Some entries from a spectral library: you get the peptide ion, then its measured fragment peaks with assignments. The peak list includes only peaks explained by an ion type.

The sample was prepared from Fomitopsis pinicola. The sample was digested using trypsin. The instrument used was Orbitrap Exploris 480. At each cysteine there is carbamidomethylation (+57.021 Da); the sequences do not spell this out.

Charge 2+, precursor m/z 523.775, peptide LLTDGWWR
175.119	33	y1
199.181	87	a2
227.175	34	b2
604.297	62	y4
820.371	100	y6
933.455	25	y7
Conf.: 99%